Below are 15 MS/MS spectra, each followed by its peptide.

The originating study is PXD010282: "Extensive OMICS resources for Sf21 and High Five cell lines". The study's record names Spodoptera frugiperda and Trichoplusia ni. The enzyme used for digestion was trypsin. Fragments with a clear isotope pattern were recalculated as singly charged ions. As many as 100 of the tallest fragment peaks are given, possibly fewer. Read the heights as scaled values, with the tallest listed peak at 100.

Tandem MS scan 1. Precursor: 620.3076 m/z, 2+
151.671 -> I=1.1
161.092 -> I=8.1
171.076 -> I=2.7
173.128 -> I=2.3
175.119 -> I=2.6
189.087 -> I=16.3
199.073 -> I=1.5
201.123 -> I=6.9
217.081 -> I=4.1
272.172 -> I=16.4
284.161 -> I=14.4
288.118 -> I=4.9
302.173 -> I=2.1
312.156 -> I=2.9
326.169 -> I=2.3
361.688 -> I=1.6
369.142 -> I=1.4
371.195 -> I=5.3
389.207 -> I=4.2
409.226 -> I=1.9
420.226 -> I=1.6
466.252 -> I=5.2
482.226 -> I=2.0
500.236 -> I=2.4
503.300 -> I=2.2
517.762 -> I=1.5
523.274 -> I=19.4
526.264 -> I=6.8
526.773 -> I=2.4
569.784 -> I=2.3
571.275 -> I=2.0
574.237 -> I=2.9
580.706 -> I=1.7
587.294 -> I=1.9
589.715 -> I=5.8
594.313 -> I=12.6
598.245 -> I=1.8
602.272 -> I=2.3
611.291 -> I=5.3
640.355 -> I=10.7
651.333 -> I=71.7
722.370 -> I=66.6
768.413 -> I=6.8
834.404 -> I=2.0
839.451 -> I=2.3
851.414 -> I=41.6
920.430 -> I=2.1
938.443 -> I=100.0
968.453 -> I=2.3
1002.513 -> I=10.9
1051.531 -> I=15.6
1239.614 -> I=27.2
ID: TSLSEAGAGGHPR, 0.99
From protein: LOW QUALITY PROTEIN: nuclear pore complex protein Nup205 (LOC113493667, A0A7E5VGK5); Position in protein: 1010-1022; Measured neutral mass: 1238.601 Da
Labelled peaks: 161.092 is a2, 171.076 is b2-18, 173.128 is int SL-28, 175.119 is y1, 189.087 is b2, 199.073 is int SE-18, 201.123 is int SL, 217.081 is int SE, 272.172 is y2, 284.161 is b3-18, 288.118 is int SEA, 302.173 is b3, 326.169 is y7^2+, 361.688 is y8^2+, 371.195 is b4-18, 389.207 is b4, 409.226 is y3, 466.252 is y4, 500.236 is b5-18, 523.274 is y5, 526.264 is y11^2+, 569.784 is y12^2+, 571.275 is b6-18, 594.313 is y6, 651.333 is y7, 722.370 is y8, 851.414 is y9, 920.430 is y10-18, 938.443 is y10, 968.453 is b11, 1051.531 is y11, 1239.614 is precursor

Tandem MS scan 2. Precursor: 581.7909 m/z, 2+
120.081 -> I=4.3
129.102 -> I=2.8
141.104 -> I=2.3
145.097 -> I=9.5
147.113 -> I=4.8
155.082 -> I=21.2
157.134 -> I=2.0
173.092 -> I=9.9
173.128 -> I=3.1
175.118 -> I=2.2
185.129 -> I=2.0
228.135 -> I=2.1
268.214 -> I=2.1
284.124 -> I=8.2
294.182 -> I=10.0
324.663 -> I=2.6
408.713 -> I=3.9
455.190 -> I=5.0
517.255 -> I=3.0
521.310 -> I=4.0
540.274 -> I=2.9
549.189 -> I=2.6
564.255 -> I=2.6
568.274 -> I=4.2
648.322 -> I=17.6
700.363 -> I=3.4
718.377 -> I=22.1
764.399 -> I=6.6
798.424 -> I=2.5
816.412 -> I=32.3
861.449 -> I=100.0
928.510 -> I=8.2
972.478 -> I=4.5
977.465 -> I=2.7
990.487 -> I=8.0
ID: ATEPNENIFK, 0.99
From protein: Protein SMG9-like (LOC113496102, A0A7E5VRW7); Position in protein: 201-210; Measured neutral mass: 1161.567 Da
Labelled peaks: 120.081 is immonium F, 129.102 is y1-18, 145.097 is a2, 147.113 is y1, 155.082 is b2-18, 173.092 is b2, 228.135 is int NI, 284.124 is b3-18, 294.182 is y2, 455.190 is int PNEN, 521.310 is y4, 568.274 is int PNENI, 764.399 is y6, 861.449 is y7, 972.478 is y8-18, 990.487 is y8

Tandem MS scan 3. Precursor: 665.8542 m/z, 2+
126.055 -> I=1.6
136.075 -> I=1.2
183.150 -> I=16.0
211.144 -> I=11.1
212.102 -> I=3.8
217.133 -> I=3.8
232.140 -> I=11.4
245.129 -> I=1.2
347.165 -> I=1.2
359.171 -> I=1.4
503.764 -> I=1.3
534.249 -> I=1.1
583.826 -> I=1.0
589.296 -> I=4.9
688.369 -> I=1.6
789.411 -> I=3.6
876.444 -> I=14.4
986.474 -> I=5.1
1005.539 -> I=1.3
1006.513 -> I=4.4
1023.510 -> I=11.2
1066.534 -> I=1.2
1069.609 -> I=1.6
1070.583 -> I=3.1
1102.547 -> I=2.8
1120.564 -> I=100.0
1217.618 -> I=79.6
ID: LPPFSTVLEDGR, 0.99
From protein: Sodium-independent sulfate anion transporter-like (LOC113491917, A0A7E5V9G2); Position in protein: 269-280; Measured neutral mass: 1329.694 Da
Labelled peaks: 183.150 is a2, 211.144 is b2, 217.133 is int PF-28, 232.140 is y2, 245.129 is int PF, 347.165 is y3, 589.296 is y5, 688.369 is y6, 789.411 is y7, 876.444 is y8, 1023.510 is y9, 1102.547 is y10-18, 1120.564 is y10, 1217.618 is y11

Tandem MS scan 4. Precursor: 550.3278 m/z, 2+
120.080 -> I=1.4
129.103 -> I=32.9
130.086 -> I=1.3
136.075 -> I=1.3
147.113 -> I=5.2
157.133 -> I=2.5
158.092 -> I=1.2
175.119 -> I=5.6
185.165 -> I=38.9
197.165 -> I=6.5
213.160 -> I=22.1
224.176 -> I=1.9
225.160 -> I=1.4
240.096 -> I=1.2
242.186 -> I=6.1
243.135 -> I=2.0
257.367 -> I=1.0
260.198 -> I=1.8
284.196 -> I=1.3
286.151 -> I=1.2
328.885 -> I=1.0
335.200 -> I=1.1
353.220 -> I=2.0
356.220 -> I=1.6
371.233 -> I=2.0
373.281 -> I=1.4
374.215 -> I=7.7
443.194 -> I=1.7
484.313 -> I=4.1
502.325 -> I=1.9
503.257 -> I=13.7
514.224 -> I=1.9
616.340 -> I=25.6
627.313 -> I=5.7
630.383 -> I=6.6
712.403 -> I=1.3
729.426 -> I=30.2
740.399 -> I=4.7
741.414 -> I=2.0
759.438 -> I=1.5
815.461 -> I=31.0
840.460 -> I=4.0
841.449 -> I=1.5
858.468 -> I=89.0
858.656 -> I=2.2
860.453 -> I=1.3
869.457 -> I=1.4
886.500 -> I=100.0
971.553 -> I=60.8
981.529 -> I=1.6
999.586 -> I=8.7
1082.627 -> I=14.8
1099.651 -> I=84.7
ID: KLELLEAQR, 0.99
From protein: Cysteine--tRNA ligase, cytoplasmic (LOC113508287, A0A7E5X3M7); Position in protein: 647-655; Measured neutral mass: 1098.641 Da
Labelled peaks: 158.092 is y1-17, 175.119 is y1, 224.176 is b2-18, 225.160 is b2-17, 242.186 is b2, 286.151 is y2-17, 353.220 is b3-18, 356.220 is int LEL, 371.233 is b3, 374.215 is y3, 484.313 is b4, 503.257 is y4, 616.340 is y5, 712.403 is y6-17, 729.426 is y6, 840.460 is y7-18, 841.449 is y7-17, 858.468 is y7, 971.553 is y8, 1099.651 is precursor

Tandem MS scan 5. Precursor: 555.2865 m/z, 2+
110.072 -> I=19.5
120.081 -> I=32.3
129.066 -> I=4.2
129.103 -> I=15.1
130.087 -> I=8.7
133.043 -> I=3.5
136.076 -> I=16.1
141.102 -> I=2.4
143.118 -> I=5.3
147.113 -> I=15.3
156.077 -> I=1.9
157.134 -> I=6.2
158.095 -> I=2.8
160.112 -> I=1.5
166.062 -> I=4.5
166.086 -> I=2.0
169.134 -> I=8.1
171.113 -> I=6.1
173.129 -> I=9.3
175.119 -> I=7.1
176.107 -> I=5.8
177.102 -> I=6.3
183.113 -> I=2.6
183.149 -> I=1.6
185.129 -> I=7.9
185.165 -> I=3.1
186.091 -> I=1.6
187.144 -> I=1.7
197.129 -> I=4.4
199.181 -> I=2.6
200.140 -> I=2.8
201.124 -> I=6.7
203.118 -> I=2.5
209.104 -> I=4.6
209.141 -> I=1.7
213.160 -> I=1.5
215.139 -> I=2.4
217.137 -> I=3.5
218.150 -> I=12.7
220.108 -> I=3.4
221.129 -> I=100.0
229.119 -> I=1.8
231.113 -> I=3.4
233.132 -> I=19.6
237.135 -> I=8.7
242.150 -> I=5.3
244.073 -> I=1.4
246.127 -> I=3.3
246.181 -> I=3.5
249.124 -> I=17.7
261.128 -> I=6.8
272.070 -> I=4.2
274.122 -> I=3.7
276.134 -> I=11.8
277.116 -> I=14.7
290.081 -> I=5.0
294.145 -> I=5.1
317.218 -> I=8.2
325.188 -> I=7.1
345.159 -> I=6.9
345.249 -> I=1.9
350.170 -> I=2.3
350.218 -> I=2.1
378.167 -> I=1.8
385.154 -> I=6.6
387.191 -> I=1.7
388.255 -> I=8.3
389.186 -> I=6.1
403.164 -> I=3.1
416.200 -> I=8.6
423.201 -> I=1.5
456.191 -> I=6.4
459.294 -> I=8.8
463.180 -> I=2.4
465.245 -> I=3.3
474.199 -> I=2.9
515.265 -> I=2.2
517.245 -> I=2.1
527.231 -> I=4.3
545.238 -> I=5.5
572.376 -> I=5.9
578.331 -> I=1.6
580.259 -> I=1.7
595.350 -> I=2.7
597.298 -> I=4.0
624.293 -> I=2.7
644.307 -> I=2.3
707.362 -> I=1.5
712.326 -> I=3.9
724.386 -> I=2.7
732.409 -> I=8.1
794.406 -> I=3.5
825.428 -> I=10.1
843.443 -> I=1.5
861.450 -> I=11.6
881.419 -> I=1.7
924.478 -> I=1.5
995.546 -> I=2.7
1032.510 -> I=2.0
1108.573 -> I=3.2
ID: TFEC[Carbamidomethyl]LAAVAK, 0.99
From protein: Large ribosomal subunit protein bL20m (LOC118262058, Q95UN2); Position in protein: 112-121; Measured neutral mass: 1108.558 Da
Labelled peaks: 120.081 is immonium F, 129.103 is y1-18, 130.087 is y1-17, 133.043 is immonium C(cam), 147.113 is y1, 200.140 is y2-18, 201.124 is y2-17, 218.150 is y2, 221.129 is a2, 231.113 is b2-18, 242.150 is int AAV, 249.124 is b2, 317.218 is y3, 345.159 is int C[Carbamidomethyl]LA, 350.170 is a3, 378.167 is b3, 385.154 is int EC[Carbamidomethyl]L-18, 388.255 is y4, 403.164 is int EC[Carbamidomethyl]L, 459.294 is y5, 474.199 is int EC[Carbamidomethyl]LA, 572.376 is y6, 732.409 is y7, 843.443 is y8-18, 861.450 is y8

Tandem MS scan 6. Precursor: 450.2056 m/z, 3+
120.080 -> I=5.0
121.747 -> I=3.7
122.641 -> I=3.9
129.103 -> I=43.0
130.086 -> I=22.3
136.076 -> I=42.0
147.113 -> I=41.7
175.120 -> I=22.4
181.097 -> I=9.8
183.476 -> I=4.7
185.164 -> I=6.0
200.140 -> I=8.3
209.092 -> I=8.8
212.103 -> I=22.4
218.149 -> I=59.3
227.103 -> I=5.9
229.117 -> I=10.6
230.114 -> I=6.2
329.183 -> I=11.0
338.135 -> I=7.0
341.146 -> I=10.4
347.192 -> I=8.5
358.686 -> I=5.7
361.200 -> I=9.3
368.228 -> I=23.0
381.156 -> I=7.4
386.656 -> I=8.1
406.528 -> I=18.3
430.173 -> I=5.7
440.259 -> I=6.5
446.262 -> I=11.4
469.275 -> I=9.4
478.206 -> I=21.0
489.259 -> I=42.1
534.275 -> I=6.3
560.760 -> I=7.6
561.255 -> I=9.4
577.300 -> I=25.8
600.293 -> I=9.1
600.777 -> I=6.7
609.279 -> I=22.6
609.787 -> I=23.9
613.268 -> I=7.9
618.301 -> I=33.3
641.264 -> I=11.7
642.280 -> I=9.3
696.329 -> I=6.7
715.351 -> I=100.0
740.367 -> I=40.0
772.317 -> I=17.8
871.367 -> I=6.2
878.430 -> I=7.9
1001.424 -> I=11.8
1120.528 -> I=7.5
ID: MPNEHYMVEAK, 0.99
Measured neutral mass: 1347.595 Da
Labelled peaks: 129.103 is y1-18, 130.086 is y1-17, 136.076 is immonium Y, 147.113 is y1, 200.140 is y2-18, 218.149 is y2, 329.183 is y3-18, 341.146 is int PNE, 347.192 is y3, 381.156 is int NEH, 386.656 is b6^2+, 406.528 is y10^3+, 430.173 is int EHY, 446.262 is y4, 478.206 is int PNEH, 560.760 is y9^2+, 577.300 is y5, 600.777 is y10-17^2+, 609.279 is y10^2+, 740.367 is y6, 772.317 is b6, 1120.528 is y9

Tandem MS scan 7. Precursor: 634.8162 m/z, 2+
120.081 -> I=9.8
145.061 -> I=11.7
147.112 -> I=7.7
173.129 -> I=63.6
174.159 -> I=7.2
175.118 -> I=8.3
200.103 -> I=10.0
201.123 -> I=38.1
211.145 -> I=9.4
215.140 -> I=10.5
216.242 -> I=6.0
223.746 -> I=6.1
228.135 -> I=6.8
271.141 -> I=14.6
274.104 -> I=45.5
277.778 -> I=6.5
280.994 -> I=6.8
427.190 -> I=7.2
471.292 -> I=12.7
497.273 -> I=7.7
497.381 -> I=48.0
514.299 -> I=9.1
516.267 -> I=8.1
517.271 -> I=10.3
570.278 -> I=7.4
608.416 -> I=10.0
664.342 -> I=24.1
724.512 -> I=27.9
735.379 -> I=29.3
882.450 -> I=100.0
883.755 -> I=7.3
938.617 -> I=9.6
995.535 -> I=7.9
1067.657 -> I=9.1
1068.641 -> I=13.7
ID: SGEIFAFDLNR, 0.99
From protein: Protein ELYS isoform X1 (LOC113497343, A0A7E5VWF4); Position in protein: 158-168; Measured neutral mass: 1267.618 Da
Labelled peaks: 120.081 is immonium F, 145.061 is b2, 175.118 is y1, 274.104 is b3, 517.271 is y4, 664.342 is y5, 735.379 is y6, 882.450 is y7, 995.535 is y8

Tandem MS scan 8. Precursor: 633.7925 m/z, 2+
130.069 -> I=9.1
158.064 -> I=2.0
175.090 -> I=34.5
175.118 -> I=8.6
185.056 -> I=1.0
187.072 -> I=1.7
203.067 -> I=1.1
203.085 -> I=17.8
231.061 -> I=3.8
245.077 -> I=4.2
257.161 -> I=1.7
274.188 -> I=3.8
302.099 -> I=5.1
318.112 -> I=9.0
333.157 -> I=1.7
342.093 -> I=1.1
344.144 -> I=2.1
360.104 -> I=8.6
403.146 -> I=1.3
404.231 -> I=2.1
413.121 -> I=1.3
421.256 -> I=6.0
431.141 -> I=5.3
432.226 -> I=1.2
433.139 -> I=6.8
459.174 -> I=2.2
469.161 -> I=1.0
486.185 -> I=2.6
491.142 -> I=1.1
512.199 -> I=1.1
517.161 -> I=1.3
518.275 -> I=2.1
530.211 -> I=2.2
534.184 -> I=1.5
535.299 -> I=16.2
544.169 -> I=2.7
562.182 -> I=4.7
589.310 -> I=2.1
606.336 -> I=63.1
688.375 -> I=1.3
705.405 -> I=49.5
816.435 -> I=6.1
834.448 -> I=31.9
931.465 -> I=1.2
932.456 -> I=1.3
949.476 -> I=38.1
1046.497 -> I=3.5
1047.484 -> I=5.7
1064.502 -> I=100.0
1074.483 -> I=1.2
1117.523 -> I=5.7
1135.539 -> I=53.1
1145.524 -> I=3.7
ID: MADDEVANFVR, 0.99
From protein: Enoyl-CoA hydratase domain-containing protein 2, mitochondrial (LOC113508097, A0A7E5X363); Position in protein: 107-117; Measured neutral mass: 1265.570 Da
Labelled peaks: 175.090 is a2, 175.118 is y1, 187.072 is int AD, 203.067 is int DD-28, 203.085 is b2, 231.061 is int DD, 245.077 is int DE, 257.161 is y2-17, 274.188 is y2, 302.099 is int ADD, 318.112 is b3, 333.157 is int ANF, 342.093 is int DDE-18, 344.144 is int DEV, 360.104 is int DDE, 404.231 is y3-17, 421.256 is y3, 431.141 is int ADDE, 432.226 is int VANF, 433.139 is b4, 459.174 is int DDEV, 518.275 is y4-17, 534.184 is a5, 535.299 is y4, 544.169 is b5-18, 562.182 is b5, 589.310 is y5-17, 606.336 is y5, 688.375 is y6-17, 705.405 is y6, 816.435 is y7-18, 834.448 is y7, 931.465 is y8-18, 932.456 is y8-17, 949.476 is y8, 1046.497 is y9-18, 1047.484 is y9-17, 1064.502 is y9, 1117.523 is y10-18, 1135.539 is y10

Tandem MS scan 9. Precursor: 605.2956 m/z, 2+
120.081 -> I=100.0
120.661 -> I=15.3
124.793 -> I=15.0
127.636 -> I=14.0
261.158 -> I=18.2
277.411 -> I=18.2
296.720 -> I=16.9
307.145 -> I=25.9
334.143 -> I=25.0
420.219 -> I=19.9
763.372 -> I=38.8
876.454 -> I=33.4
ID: DAFIEDVLC[Carbamidomethyl]K, 0.90
From protein: NADPH-dependent diflavin oxidoreductase 1 (LOC113494677, A0A7E5VKQ7); Position in protein: 566-575; Measured neutral mass: 1208.577 Da
Labelled peaks: 120.081 is immonium F, 261.158 is int FI, 307.145 is y2, 334.143 is b3, 763.372 is y6, 876.454 is y7

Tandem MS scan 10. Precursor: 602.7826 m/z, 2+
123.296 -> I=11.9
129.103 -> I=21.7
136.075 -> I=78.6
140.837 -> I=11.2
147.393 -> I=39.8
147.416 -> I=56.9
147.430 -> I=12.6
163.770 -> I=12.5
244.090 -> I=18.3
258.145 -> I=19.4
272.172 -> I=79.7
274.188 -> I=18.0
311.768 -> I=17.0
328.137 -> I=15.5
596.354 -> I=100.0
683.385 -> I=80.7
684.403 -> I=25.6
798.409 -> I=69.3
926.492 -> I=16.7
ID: YDQDSPVQPR, 0.90
From protein: Protein YIF1 (LOC113504829, A0A7E5WS16); Position in protein: 165-174; Measured neutral mass: 1203.551 Da
Labelled peaks: 136.075 is immonium Y, 244.090 is int DQ, 272.172 is y2, 596.354 is y5, 683.385 is y6, 798.409 is y7

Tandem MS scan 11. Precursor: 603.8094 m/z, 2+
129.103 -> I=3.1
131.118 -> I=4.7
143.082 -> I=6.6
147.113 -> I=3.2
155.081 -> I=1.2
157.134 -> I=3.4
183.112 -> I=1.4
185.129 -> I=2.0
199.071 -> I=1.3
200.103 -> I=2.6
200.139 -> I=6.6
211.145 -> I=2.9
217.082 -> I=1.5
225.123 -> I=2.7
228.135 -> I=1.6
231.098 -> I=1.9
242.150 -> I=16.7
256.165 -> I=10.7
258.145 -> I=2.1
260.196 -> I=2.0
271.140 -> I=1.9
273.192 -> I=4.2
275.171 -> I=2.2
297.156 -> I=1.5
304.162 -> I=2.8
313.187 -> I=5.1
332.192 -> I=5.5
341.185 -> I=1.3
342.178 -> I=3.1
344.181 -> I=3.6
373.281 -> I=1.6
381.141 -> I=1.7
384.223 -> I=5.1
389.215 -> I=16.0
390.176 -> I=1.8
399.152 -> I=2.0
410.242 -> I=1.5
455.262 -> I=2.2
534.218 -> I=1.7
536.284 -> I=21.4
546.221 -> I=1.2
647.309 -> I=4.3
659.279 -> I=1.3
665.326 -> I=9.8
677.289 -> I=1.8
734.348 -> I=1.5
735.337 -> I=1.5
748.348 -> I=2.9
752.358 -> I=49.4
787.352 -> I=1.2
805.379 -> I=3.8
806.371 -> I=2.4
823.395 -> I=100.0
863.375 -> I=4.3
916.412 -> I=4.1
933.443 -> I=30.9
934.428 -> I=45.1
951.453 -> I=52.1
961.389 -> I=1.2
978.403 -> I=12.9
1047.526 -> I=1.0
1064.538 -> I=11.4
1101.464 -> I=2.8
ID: AAIQASEFGGQK, 0.99
From protein: inositol-phosphate phosphatase (LOC113498047, A0A7E5VZI1); Position in protein: 50-61; Measured neutral mass: 1205.604 Da
Labelled peaks: 129.103 is y1-18, 143.082 is b2, 147.113 is y1, 157.134 is int AI-28, 185.129 is int AI, 199.071 is int SE-18, 200.103 is int QA, 217.082 is int SE, 242.150 is int IQ, 256.165 is b3, 258.145 is y2-17, 275.171 is y2, 313.187 is int AIQ, 332.192 is y3, 384.223 is b4, 389.215 is y4, 390.176 is int FGGQ, 455.262 is b5, 536.284 is y5, 665.326 is y6, 734.348 is y7-18, 735.337 is y7-17, 752.358 is y7, 805.379 is y8-18, 806.371 is y8-17, 823.395 is y8, 933.443 is y9-18, 934.428 is y9-17, 951.453 is y9, 1064.538 is y10

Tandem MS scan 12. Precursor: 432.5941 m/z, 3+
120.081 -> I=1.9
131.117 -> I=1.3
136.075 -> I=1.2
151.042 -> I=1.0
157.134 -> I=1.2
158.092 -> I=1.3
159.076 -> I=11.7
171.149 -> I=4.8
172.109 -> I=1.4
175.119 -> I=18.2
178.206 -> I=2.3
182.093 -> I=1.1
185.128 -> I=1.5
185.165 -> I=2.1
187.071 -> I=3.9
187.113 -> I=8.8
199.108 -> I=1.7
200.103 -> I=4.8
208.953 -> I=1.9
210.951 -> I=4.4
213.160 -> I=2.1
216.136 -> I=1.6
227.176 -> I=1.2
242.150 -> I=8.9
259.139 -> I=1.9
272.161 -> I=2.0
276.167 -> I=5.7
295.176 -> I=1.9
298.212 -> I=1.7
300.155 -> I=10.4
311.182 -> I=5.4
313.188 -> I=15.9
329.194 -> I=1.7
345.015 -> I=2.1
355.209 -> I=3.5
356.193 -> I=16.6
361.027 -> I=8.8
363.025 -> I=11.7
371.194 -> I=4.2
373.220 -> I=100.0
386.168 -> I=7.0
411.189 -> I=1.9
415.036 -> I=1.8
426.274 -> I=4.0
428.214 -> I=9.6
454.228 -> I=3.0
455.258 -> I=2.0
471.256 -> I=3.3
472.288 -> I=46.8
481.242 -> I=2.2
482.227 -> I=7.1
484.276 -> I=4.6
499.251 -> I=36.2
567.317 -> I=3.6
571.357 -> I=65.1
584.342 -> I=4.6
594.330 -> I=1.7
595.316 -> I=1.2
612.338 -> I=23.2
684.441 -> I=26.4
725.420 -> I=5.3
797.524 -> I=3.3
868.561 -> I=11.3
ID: DAIQALIVVPTR, 0.99
Measured neutral mass: 1294.760 Da
Labelled peaks: 157.134 is int AI-28, 158.092 is y1-17, 159.076 is a2, 172.109 is int QA-28, 175.119 is y1, 185.128 is int AI, 185.165 is int IV-28, 187.071 is b2, 187.113 is y3^2+, 199.108 is int PT, 200.103 is int QA, 213.160 is int IV, 227.176 is int LI, 242.150 is int IQ, 259.139 is y2-17, 272.161 is a3, 276.167 is y2, 298.212 is int ALI, 300.155 is b3, 313.188 is int AIQ, 355.209 is y3-18, 356.193 is y3-17, 373.220 is y3, 411.189 is b4-17, 426.274 is y8-17^2+, 428.214 is b4, 455.258 is y4-17, 471.256 is a5, 472.288 is y4, 481.242 is b5-18, 482.227 is b5-17, 499.251 is b5, 571.357 is y5, 584.342 is a6, 594.330 is b6-18, 612.338 is b6, 684.441 is y6, 725.420 is b7, 797.524 is y7, 868.561 is y8

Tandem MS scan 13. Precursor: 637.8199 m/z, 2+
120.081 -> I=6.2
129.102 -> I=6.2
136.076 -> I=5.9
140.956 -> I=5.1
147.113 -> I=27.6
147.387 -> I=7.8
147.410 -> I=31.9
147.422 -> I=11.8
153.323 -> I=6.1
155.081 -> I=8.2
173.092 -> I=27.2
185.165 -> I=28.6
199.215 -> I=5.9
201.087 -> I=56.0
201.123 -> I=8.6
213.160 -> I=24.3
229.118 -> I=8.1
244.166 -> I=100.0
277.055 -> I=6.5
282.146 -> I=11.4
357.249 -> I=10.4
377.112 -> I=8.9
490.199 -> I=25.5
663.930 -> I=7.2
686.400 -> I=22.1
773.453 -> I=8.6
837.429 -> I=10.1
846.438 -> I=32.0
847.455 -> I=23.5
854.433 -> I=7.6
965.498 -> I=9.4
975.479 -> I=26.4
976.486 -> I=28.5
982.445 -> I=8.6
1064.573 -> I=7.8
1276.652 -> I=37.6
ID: EAVEC[Carbamidomethyl]TDIIPK, 0.99
Measured neutral mass: 1273.625 Da
Labelled peaks: 129.102 is y1-18, 147.113 is y1, 173.092 is a2, 201.087 is b2, 201.123 is int VE-28, 229.118 is int VE, 244.166 is y2, 282.146 is b3-18, 357.249 is y3, 377.112 is int C[Carbamidomethyl]TD, 490.199 is int VEC[Carbamidomethyl]T, 686.400 is y6, 846.438 is y7, 975.479 is y8, 976.486 is y8 M+1

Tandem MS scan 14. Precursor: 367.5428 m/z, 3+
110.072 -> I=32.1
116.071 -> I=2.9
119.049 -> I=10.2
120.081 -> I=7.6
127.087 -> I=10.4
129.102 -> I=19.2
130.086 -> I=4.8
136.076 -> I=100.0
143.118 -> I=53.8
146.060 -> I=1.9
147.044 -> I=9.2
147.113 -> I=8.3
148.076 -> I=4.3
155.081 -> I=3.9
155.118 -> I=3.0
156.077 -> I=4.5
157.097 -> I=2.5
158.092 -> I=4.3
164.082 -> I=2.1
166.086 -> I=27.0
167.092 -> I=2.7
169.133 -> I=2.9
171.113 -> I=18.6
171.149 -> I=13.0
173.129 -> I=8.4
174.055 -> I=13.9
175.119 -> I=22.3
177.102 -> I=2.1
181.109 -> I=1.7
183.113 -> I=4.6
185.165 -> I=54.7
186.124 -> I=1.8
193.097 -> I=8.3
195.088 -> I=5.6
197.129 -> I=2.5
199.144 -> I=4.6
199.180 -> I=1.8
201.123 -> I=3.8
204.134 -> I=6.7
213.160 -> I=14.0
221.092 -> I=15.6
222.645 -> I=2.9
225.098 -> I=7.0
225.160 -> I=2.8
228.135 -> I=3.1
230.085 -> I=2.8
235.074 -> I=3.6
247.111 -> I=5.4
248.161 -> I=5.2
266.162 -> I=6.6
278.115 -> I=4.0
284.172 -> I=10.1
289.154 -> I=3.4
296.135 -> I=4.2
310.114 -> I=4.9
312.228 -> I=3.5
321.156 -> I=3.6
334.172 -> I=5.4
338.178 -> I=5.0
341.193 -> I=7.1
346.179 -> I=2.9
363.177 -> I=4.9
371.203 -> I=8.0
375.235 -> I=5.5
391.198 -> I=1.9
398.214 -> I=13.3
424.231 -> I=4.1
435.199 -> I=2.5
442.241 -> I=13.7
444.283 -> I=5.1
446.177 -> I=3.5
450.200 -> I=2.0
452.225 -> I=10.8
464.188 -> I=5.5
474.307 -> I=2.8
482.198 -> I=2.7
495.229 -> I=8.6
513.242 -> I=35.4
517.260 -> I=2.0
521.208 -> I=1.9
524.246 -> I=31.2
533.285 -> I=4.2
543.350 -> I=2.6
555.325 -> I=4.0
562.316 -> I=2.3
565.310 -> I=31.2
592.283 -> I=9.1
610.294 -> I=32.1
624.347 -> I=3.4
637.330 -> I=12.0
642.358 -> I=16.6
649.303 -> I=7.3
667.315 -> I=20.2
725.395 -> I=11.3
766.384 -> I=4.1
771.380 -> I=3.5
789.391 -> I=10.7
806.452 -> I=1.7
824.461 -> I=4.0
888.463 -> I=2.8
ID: LVVM[Oxidation]SLASHK, 0.99
From protein: RNA-binding protein RO60 (LOC118262329, A0A9R0CU51); Position in protein: 592-601; Measured neutral mass: 1099.607 Da
Labelled peaks: 110.072 is immonium H, 129.102 is y1-18, 130.086 is y1-17, 147.113 is y1, 177.102 is y3-18^2+, 185.165 is a2, 213.160 is b2, 266.162 is y2-18, 284.172 is y2, 296.135 is int ASH, 312.228 is b3, 346.179 is int VVM[Oxidation], 371.203 is y3, 424.231 is y4-18, 442.241 is y4, 555.325 is y5, 624.347 is y6-18, 642.358 is y6, 725.395 is y7-64, 771.380 is y7-18, 789.391 is y7, 824.461 is y8-64, 888.463 is y8

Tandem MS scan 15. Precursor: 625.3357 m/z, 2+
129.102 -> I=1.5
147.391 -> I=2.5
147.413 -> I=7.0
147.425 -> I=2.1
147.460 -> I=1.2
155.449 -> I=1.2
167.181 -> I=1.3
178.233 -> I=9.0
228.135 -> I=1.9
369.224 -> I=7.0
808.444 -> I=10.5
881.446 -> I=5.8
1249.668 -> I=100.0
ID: GVAVDGRPEPPR, 0.90
From protein: Caspase Dronc (LOC113504482, A0A2H4WW93); Position in protein: 334-345; Measured neutral mass: 1248.657 Da
Labelled peaks: 129.102 is a2, 228.135 is b3, 369.224 is y3, 808.444 is y7, 881.446 is b9, 1249.668 is precursor